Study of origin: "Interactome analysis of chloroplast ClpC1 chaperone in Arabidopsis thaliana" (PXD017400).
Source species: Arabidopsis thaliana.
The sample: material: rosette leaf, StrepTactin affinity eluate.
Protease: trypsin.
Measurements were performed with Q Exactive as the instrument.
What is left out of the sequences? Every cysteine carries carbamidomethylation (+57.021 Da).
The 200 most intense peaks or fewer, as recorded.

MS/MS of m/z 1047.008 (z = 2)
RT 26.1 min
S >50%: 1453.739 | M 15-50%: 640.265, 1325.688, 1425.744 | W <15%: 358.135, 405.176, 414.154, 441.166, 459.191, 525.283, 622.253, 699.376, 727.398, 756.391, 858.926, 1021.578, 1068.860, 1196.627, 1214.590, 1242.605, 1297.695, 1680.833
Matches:
1. LVNSREGPPVFEQPEMTY [0.90]
Modifications: none
Chemical formula: C93H141N23O30S
Theoretical neutral mass: 2091.9935 Da
Matched intensity: 82%
Bonds covered: 6 of 17
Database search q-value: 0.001
Cleavage: one end was not made by the enzyme
Annotation: 405.176 internal FEQ, 459.191 internal PEMT, 525.283 b_10++, 622.253 y_5-H2O, 640.265 y_5, 699.376 b_6, 756.391 b_7, 1196.627 b_11, 1325.688 b_12, 1425.744 a_13, 1453.739 b_13